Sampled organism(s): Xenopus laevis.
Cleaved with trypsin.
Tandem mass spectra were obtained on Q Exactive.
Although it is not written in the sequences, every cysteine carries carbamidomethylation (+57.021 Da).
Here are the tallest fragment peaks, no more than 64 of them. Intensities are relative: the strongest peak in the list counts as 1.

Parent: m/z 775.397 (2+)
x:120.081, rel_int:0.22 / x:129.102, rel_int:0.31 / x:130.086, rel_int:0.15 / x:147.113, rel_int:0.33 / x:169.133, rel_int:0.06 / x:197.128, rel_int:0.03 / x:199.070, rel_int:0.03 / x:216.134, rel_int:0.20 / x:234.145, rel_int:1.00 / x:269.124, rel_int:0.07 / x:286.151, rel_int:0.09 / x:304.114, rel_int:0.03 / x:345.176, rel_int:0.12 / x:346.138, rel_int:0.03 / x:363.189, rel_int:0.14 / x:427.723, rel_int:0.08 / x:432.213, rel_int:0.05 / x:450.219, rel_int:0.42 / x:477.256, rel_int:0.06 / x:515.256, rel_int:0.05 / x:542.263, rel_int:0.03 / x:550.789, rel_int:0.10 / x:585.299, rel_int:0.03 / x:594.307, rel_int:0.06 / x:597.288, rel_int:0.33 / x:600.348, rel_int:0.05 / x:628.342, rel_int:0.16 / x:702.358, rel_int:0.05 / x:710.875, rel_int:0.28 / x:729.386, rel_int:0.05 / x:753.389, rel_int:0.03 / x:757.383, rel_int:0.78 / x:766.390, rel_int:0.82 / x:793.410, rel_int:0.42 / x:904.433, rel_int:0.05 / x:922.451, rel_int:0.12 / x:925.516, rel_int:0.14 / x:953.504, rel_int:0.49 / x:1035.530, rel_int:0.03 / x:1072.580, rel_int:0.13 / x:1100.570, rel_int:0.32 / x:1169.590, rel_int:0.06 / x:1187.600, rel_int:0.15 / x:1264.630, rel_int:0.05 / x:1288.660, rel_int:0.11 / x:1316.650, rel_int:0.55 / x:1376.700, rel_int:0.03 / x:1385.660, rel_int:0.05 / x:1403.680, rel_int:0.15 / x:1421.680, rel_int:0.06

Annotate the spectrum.
y1 +K = 147.113 | y2 +S = 234.145 | y3 +E = 363.189 | y4 +S = 450.219 | y5 +F = 597.288 | y7 +PV = 793.410 | y8 +E = 922.451 | y9 +I = 1035.530 | y12++ +RTQ = 710.875 | b2 +ER = 286.151 | b4 +TQ = 515.256 | b5 +I = 628.342 | b6 +E = 757.383 | b7++ +P = 427.723 | b8 +V = 953.504 | b8++ = 477.256 | b9 +F = 1100.570 | b9++ = 550.789 | b10 +S = 1187.600 | b10++ = 594.307 | b11 +E = 1316.650 | b12 +S = 1403.680 | y1-H2O = 129.102 | y1-NH3 = 130.086 | y2-H2O = 216.134 | y3-H2O = 345.176 | y4-H2O = 432.213 | y8-H2O = 904.433 | y12-NH3++ = 702.358 | b2-NH3 = 269.124 | b10-H2O = 1169.590 | b10-H2O++ = 585.299 | b12-H2O = 1385.660 | a5 = 600.348 | a6 = 729.386 | a8 = 925.516 | a9 = 1072.580 | a11 = 1288.660 | parent-H2O++ = 766.390 | internal PV-CO = 169.133 | internal PV = 197.128 | internal SES = 304.114 | immonium F = 120.081

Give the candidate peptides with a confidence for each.
  ERTQIEPVFSESK (99%)